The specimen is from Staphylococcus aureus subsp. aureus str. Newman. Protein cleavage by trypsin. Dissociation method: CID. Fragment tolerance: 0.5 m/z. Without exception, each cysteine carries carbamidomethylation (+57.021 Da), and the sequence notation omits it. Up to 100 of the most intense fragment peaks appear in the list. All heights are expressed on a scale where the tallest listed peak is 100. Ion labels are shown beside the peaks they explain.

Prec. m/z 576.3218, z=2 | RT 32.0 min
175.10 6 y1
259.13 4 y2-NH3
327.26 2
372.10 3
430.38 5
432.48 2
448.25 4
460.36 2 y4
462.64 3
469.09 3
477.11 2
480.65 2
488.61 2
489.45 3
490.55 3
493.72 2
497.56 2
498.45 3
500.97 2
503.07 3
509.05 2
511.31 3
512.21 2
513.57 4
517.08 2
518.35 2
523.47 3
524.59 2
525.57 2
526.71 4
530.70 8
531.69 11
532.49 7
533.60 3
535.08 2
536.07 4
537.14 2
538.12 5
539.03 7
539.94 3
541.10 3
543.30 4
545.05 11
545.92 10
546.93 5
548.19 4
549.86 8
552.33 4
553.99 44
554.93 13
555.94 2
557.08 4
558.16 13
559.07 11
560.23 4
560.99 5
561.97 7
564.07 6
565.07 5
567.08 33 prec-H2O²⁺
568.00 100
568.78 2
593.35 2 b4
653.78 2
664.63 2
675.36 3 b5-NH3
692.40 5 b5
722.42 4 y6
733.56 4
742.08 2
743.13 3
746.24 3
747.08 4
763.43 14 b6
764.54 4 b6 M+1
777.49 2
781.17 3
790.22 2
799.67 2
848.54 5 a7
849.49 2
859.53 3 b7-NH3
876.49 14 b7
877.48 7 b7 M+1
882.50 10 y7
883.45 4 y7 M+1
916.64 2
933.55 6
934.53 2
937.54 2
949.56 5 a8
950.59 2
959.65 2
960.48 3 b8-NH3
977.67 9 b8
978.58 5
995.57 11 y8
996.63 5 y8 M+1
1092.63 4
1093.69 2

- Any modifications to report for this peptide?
  No, nothing to report.

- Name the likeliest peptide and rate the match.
  1. RICYVAITR [very high]